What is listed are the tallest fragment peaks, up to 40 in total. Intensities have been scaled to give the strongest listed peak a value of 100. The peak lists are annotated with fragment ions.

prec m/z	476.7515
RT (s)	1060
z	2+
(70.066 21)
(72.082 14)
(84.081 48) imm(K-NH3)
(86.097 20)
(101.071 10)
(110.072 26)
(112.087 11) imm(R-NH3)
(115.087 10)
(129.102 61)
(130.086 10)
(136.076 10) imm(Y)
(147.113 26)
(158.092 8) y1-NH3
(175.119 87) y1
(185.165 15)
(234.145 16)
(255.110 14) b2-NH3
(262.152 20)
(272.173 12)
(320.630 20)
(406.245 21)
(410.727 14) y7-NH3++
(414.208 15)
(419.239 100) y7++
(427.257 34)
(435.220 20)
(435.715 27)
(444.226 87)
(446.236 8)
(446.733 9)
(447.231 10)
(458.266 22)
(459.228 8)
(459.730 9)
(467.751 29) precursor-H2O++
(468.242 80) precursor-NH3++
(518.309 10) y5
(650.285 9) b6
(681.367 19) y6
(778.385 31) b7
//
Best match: DRYSAGKR (prob. 0.99)
Modifications: none | Formula: C39H65N15O13 | Calculated mass: 951.4886 Da | Precursor error: -0.2 ppm | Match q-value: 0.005 | Protein: Probable ATP-dependent RNA helicase DDX5 (DDX5, P17844) | Position in protein: 495-502 | Protein's organism: Homo sapiens | Order taken from the database: S4-G6

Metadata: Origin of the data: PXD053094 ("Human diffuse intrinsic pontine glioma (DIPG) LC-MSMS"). organism=Homo sapiens. Enzymatic digestion was performed using trypsin. Note that the data were acquired on Q Exactive HF with HCD fragmentation.